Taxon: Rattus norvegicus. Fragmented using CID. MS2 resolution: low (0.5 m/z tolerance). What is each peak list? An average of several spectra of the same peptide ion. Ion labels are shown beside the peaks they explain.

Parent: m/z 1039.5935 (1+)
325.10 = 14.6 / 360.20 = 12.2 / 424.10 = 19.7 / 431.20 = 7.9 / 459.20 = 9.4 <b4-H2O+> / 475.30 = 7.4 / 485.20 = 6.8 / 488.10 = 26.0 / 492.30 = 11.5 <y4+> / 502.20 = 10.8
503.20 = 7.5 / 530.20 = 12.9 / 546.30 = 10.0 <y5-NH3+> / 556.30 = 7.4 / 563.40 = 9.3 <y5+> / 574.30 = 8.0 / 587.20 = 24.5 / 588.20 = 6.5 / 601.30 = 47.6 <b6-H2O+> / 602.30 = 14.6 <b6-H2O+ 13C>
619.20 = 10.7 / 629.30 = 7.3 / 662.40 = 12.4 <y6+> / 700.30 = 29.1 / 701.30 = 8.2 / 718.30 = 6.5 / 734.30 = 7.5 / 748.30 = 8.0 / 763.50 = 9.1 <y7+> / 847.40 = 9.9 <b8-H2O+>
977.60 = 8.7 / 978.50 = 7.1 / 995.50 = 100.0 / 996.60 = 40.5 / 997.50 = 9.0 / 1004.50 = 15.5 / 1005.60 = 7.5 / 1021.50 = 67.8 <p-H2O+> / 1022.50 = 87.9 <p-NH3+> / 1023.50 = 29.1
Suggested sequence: YLTVAAVFR - 99%
Theoretical neutral mass: 1038.5862 Da | Share of listed intensity explained: 38% | Cleavages seen: 4 of 8 | Residues whose order the peaks leave open: Y1-L2, A6-R9